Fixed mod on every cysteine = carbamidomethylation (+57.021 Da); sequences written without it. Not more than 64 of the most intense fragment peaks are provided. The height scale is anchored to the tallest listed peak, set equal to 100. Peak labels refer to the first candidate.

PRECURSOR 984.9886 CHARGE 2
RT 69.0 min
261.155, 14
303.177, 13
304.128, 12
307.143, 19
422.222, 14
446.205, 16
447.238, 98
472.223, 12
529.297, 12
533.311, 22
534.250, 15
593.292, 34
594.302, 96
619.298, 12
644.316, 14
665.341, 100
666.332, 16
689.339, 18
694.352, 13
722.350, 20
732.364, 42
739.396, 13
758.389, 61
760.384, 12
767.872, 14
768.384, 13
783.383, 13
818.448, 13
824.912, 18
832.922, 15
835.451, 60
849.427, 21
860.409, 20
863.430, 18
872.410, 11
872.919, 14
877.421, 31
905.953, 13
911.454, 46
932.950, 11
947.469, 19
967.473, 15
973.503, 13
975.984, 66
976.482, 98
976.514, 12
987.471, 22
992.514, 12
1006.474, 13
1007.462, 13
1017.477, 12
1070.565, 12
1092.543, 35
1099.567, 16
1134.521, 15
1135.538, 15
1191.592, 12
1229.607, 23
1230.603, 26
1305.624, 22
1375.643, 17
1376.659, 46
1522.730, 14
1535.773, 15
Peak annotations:
m/z 261.16: y3
m/z 447.24: y4
m/z 594.30: y5
m/z 665.34: y6
m/z 835.45: y8
m/z 1092.54: y10
m/z 1229.61: y11
m/z 1376.66: y12
m/z 732.36: y13^2
m/z 767.87: y14^2
m/z 905.95: y16^2
m/z 593.29: b6
m/z 877.42: b8
m/z 1006.47: b9
m/z 1134.52: b10
m/z 1375.64: b13
m/z 1522.73: b14
m/z 947.47: y17-H2O^2
m/z 304.13: b3-H2O
m/z 722.35: b7-H2O
m/z 644.32: b12-NH3^2
m/z 849.43: a8
m/z 975.98: precursor-H2O^2
m/z 976.48: precursor-NH3^2
m/z 1230.60: y11+i
Best candidate: GTYLASFHEQGIAFWGGK (prob. 0.99)
Mass error: +4.9 ppm
Share of listed intensity explained: 59%
Cleavages seen: 12 of 17
Neutral mass: 1967.963 Da
Residues whose order the peaks leave open: G1-T2, Y3-L4, G11-I12, G16-K18

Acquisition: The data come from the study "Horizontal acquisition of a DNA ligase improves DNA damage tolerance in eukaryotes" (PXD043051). Sample source (organism): Adineta vaga. Experimental condition: material: whole animal soluble protein extract. For digestion, trypsin was used. Which instrument? timsTOF Pro.